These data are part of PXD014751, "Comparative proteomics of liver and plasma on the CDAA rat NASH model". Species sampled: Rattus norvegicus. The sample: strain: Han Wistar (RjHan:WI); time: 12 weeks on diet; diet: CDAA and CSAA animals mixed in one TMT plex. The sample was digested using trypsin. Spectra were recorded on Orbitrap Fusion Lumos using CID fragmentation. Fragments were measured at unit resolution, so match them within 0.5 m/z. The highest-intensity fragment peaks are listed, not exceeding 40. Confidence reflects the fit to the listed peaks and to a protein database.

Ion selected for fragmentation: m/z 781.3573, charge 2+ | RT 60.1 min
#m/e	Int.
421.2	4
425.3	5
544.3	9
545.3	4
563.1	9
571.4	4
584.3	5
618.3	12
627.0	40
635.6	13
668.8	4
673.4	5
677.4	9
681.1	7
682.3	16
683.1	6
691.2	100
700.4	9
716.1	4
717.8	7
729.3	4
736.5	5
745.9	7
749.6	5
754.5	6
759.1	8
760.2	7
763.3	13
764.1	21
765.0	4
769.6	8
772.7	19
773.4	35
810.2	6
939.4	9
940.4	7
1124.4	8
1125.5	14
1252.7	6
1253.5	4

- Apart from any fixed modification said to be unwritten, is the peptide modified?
  Yes. To report: a TMT 6/10/11-plex tag on the N-terminus.

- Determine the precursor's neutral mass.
  From (m/z − 1.00728) × 2 we get 1560.700 Da.

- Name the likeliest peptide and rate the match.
  [+229.1629]-QADHEEGQQQY
Assignment confidence: probable
Other possibilities: none found

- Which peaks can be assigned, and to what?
  421.2 is y3-NH3; 544.3 is b3; 545.3 is b3+i; 627.0 is b9²⁺; 681.1 is b4; 691.2 is b10²⁺; 810.2 is b5; 939.4 is b6; 1124.4 is b8; 1252.7 is b9; 1253.5 is b9+i